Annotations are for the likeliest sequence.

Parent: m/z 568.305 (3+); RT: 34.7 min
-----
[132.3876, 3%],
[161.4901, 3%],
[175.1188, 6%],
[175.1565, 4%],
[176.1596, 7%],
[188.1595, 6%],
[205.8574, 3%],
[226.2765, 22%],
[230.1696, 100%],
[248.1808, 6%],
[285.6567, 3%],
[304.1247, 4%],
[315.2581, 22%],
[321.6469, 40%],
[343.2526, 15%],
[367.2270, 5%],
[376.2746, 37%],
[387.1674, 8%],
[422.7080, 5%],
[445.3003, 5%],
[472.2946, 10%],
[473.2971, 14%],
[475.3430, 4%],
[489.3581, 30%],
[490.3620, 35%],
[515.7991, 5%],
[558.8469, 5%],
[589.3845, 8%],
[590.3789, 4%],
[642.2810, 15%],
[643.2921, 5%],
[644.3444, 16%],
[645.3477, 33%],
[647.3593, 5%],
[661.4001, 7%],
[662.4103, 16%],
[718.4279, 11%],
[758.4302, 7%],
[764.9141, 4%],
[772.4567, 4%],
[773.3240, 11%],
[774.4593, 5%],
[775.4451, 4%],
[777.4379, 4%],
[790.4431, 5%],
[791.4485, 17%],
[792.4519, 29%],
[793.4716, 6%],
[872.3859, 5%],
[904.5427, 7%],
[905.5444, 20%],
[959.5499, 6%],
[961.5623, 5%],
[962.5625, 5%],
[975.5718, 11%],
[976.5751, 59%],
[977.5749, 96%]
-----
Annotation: 230.1696 (cleaved tag), 321.6469 (b3^2), 376.2746 (y1), 642.2810 (b3), 718.4279 (y4), 773.3240 (b4), 589.3845 (y3), 387.1674 (b4^2), 367.2270 (b1), 872.3859 (b5), 475.3430 (y2)
ID: (tmt)-HC(cam)N(deam)MVLENVK(tmt) (prob. 0.99)
Modified residues: a TMT 6/10/11-plex tag on the N-terminus, carbamidomethylation on C2, deamidation on N3 and a TMT 6/10/11-plex tag on K10
Theoretical neutral mass: 1701.8948 Da
Explained intensity: 29%
Cleavages seen: 8 of 9
Taxon: Homo sapiens
Neutral mass: 1701.893 Da

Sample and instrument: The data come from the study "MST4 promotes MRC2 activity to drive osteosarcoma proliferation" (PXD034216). Origin (species): Homo sapiens. Sample conditions: strain: SaOS-2; material: osteosarcoma cells; tmt mix: MST4 overexpression and empty vector control, three replicates each. The digest was prepared with trypsin. Fragmentation by HCD; spectra measured on Orbitrap Fusion.